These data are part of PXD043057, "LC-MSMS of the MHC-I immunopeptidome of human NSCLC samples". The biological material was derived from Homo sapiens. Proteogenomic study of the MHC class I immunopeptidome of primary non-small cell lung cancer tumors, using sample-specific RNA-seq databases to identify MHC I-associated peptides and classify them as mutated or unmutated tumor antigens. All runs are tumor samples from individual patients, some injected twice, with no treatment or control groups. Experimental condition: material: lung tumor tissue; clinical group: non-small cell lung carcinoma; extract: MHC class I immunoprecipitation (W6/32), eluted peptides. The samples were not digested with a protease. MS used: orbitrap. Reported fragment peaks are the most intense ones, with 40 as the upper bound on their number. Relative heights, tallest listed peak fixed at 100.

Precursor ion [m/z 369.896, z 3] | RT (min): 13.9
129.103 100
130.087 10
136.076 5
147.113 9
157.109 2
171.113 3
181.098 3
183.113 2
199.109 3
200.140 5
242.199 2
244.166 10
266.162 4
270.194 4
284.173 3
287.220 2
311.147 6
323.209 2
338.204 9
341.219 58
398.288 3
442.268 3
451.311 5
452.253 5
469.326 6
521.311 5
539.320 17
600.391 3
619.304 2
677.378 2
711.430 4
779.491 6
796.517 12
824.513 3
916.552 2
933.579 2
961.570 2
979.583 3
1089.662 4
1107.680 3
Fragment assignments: y1 +K at 147.113 | y2 +H at 284.173 | b2 +RI at 270.194 | b3 +K at 398.288 | b4 +A at 469.326 | b6 +NQ at 711.430 | b7 +I at 824.513 | b8 +H at 961.570 | y1-H2O at 129.103 | y1-NH3 at 130.087 | y2-H2O at 266.162 | b4-H2O at 451.311 | a2 at 242.199 | a7 at 796.517 | a8 at 933.579 | parent at 1107.680
Candidates:
1) RIKANQIHK (confidence 0.99)
Modified residues: none
Calculated mass: 1106.6673 Da
Explained intensity: 51%
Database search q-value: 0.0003
Order not shown by the fragments: R1-I2, N5-Q6